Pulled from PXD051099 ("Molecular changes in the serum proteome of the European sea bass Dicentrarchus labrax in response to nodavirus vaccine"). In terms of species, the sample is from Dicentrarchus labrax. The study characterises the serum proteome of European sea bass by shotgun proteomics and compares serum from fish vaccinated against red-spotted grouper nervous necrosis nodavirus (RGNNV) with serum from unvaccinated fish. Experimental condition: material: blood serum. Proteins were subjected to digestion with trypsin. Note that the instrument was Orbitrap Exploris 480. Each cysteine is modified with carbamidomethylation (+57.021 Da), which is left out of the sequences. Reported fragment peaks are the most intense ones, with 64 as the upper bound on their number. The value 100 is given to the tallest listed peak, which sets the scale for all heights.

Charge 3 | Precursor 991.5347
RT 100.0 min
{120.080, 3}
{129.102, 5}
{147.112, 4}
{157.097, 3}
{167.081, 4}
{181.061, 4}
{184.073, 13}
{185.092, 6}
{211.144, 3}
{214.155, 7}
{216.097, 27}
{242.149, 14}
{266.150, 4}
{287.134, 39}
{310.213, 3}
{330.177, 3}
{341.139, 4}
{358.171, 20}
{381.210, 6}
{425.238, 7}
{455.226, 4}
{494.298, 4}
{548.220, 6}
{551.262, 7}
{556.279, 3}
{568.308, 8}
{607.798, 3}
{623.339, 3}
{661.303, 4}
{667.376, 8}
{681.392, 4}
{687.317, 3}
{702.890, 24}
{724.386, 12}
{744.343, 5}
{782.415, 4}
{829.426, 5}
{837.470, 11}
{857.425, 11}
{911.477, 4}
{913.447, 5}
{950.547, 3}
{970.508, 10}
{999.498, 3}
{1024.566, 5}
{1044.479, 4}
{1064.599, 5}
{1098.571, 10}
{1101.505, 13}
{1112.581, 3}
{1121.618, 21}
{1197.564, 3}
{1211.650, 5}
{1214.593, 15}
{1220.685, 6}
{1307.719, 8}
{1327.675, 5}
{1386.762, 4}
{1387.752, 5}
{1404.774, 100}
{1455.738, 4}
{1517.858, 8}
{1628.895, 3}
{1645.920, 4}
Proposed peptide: SQAAPLVDMMGLIQIPSVGNLITELSFK (prob. 99%)
Molecular formula: C133H222N32O40S2
Monoisotopic mass: 2971.5763 Da
Precursor error: +2.0 ppm
Matched intensity: 80%
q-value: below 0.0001
Species: Dicentrarchus labrax
Observed mass: 2971.582 Da
Residues the ladder does not order: S1-Q2, D8-M9, S26-F27
Peaks accounted for:
120.080 → imm(F)
129.102 → y1-18
147.112 → y1
157.097 → VG internal
167.081 → PS-18 internal
185.092 → PS internal
211.144 → PL internal
214.155 → IQ-28 internal
216.097 → b2
242.149 → IQ internal
287.134 → b3
310.213 → PLV internal
330.177 → a4
358.171 → b4
381.210 → y3
425.238 → PLVD internal
455.226 → b5
494.298 → y4
556.279 → PLVDM internal
568.308 → b6
623.339 → y5
667.376 → b7
687.317 → PLVDMM internal
702.890 → y13(2+)
724.386 → y6
837.470 → y7
913.447 → b9
950.547 → y8
1044.479 → b10
1064.599 → y9
1101.505 → b11
1121.618 → y10
1197.564 → b12-17
1214.593 → b12
1220.685 → y11
1307.719 → y12
1327.675 → b13
1386.762 → y13-18
1387.752 → y13-17
1404.774 → y13
1455.738 → b14
1517.858 → y14
1628.895 → y15-17
1645.920 → y15